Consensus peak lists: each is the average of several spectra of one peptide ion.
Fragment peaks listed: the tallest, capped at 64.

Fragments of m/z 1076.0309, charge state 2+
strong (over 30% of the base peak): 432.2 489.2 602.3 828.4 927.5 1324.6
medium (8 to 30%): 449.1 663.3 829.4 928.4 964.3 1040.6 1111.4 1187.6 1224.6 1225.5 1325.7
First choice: WFDTNYHFIVPELGPSTK
Match probability: 0.99
Modifications: none | Molecular formula: C103H143N23O28 | Explained intensity: 100% | Cleavages seen: 9 of 17
Peaks accounted for: 432.2 [y4], 449.1 [b3], 489.2 [y5], 602.3 [y6], 663.3 [y12++], 828.4 [y8], 829.4 [y8 iso1], 927.5 [y9], 928.4 [y9 iso1], 964.3 [b7], 1040.6 [y10], 1111.4 [b8], 1187.6 [y11], 1224.6 [b9], 1225.5 [b9 iso1], 1324.6 [y12], 1325.7 [y12 iso1]

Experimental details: The sample originates from Zea mays. Fragmentation method: HCD. Fragments were measured at unit resolution, so match them within 0.5 m/z.